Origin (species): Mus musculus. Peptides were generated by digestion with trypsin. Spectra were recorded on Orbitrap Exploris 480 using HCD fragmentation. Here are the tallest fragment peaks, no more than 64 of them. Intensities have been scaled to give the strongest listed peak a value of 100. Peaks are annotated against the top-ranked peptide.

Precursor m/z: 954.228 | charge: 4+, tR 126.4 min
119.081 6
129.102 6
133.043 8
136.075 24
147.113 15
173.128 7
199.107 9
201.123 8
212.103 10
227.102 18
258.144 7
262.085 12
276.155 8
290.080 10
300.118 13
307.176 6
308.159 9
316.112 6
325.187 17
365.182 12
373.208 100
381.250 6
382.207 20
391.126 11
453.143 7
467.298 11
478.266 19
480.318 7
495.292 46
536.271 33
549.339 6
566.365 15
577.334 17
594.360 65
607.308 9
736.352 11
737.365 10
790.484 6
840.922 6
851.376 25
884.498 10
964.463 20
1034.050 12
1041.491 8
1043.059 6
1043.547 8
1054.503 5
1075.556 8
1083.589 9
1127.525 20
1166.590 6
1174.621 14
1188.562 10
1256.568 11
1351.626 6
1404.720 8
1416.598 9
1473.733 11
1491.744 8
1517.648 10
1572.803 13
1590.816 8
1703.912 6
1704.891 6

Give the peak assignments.
* 147.113 = y1 +K
* 276.155 = y2 +E
* 373.208 = y3 +P
* 536.271 = y4 +Y
* 607.308 = y5 +A
* 736.352 = y6 +E
* 851.376 = y7 +D
* 964.463 = y8 +L
* 1127.525 = y9 +Y
* 1256.568 = y10 +E
* 1416.598 = y11 +C(+57.02)
* 1517.648 = y12 +T
* 212.103 = b2 +NP
* 325.187 = b3 +L
* 382.207 = b4 +G
* 495.292 = b5 +L
* 594.360 = b6 +V
* 790.484 = b8 +PV
* 884.498 = b17²⁺
* 1043.059 = b20²⁺ +TES
* 129.102 = y1-H2O
* 258.144 = y2-H2O
* 307.176 = b3-H2O
* 308.159 = b3-NH3
* 365.182 = b4-NH3
* 478.266 = b5-NH3
* 577.334 = b6-NH3
* 1034.050 = b20-H2O²⁺
* 1083.589 = b21-H2O²⁺
* 467.298 = a5
* 566.365 = a6
* 173.128 = internal VT-CO
* 199.107 = internal PE-CO
* 201.123 = internal VT
* 227.102 = internal PE
* 262.085 = internal TC(+57.02)
* 290.080 = internal C(+57.02)E
* 316.112 = internal DEA
* 381.250 = internal PLGL
* 391.126 = internal TC(+57.02)E
* 453.143 = internal C(+57.02)EY
* 480.318 = internal PLGLV
* 133.043 = immonium C(cam)
* 136.075 = immonium Y

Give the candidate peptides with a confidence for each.
NPLGLVPVLENSQGHLVTESVITC(+57.02)EYLDEAYPEK (99%)

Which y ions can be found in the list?
y1, y2, y3, y4, y5, y6, y7, y8, y9, y10, y11 and y12.

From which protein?
Glutathione S-transferase omega-1 (Gsto1, O09131), residues 67 to 100.